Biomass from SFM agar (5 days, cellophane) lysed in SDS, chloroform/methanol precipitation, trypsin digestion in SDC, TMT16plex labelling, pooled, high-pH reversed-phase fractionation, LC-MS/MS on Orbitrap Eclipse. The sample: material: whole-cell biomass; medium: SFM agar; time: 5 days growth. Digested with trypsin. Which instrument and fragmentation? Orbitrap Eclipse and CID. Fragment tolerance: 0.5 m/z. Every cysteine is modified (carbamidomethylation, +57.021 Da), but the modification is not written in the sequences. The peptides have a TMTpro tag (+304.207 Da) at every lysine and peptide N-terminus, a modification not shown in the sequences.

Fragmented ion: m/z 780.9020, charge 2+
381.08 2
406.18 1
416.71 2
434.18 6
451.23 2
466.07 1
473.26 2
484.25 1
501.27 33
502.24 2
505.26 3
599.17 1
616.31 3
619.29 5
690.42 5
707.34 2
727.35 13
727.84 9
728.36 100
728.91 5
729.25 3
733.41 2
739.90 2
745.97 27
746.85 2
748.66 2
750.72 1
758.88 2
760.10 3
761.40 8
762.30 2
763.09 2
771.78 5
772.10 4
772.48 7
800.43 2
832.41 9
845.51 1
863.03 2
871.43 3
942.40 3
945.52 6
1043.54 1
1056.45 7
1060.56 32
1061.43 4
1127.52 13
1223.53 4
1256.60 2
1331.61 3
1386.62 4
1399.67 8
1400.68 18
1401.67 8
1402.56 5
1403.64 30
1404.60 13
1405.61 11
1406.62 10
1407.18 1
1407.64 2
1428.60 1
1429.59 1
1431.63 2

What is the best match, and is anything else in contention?
* EANAAAIDYYR: 99%

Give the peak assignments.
{"y3": 501.27, "y4": 616.31, "y7": 871.43, "y8": 942.40, "y9": 1056.45, "y10": 1127.52, "b1": 434.18, "b2": 505.26, "b3": 619.29, "b4": 690.42, "b5": 761.40, "b6": 832.41, "b7": 945.52, "b8": 1060.56, "b9": 1223.53, "b10": 1386.62, "parent-H2O++": 771.78, "y3 isotope": 502.24, "b5 isotope": 762.30, "b8 isotope": 1061.43}

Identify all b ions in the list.
b1, b2, b3, b4, b5, b6, b7, b8, b9 and b10.

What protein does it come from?
Putative aminotransferase (KY5_6710c, A0A291QJI4), residues 330 to 340.